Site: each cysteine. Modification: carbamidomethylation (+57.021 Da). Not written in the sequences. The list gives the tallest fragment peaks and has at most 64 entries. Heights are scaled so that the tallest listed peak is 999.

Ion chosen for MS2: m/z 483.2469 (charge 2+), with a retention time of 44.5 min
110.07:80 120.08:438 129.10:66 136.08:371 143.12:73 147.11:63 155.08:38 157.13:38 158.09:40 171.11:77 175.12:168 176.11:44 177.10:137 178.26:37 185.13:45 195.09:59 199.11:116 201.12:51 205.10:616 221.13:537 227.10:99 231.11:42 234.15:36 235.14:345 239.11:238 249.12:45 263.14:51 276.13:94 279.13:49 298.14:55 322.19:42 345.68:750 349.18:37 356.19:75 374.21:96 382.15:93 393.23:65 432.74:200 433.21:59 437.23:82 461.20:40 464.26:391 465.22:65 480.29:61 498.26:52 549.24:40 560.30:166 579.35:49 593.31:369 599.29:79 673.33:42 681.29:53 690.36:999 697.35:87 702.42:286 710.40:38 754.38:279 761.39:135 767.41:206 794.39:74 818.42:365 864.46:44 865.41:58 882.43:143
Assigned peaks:
- y1 +R, 175.12
- y2 +F, 322.19
- y3 +A, 393.23
- y4 +A, 464.26
- y5 +E, 593.31
- y6 +P, 690.36
- y6++, 345.68
- y7 +A, 761.39
- y8 +G, 818.42
- b2 +FG, 205.10
- b3 +A, 276.13
- y1-NH3, 158.09
- y6-NH3, 673.33
- a2, 177.10
- internal PE-CO, 199.11
- internal PE, 227.10
- internal APE, 298.14
- imm. F, 120.08
ID: FGAPEAAFR
Confidence: 99%
Modified residues: none
Chemical formula: C45H64N12O12
Calculated monoisotopic mass: 964.4767 Da
Intensity explained: 50%
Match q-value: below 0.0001
Likely also present: TFSDIQGHWAQR, 3+, precursor 482.57. Ions: b2 249.12, y3 374.21, y4 560.30, y5 697.35, y6 754.38, y7 882.43

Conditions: Sampled organism(s): Moorella thermoacetica ATCC 39073. Cleaved with trypsin. Fragmentation was carried out by HCD, with Orbitrap Fusion Lumos as the instrument.